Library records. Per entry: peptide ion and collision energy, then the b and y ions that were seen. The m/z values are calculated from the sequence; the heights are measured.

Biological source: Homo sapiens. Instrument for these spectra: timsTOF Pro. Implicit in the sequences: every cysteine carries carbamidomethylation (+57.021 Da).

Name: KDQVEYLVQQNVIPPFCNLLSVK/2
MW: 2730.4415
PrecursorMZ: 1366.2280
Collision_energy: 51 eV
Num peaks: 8
446.297 100 y4
471.256 54 b4
600.299 62 b5
833.455 100 y7
975.515 16 b8
1174.629 63 y10
1287.713 40 y11
1557.827 83 b13

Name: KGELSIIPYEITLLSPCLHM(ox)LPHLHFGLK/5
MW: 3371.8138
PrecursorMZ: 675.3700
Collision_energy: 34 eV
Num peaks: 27
315.166 35 b3
317.218 50 y3
371.229 51 b7^2
426.248 49 y7^2
428.250 45 b4
464.287 58 y4
515.282 82 b5
601.346 25 y5
604.834 66 y10^2
628.366 100 b6
673.364 73 y11^2
714.430 51 y6
729.906 23 y12^2
741.451 74 b7
809.921 19 y13^2
838.503 34 b8
851.489 18 y7
858.447 73 y14^2
901.963 39 y15^2
948.541 48 y8
958.505 47 y16^2
1001.567 30 b9
1015.047 35 y17^2
1061.625 16 y9
1130.609 22 b10
1186.635 34 y20^2
1345.720 31 y11

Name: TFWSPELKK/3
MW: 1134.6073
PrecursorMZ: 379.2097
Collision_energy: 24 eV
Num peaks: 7
249.123 100 b2
275.208 100 y2
388.292 75 y3
517.334 43 y4
614.387 74 y5
701.419 82 y6
887.499 58 y7

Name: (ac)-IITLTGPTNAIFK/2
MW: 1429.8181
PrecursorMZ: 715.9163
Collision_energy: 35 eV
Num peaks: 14
269.186 45 b2
370.234 74 b3
478.302 21 y4
483.318 48 b4
584.365 30 b5
592.345 47 y5
641.387 29 b6
693.393 43 y6
790.446 22 y7
847.467 79 y8
948.515 48 y9
1024.567 37 b10
1061.599 25 y10
1162.647 100 y11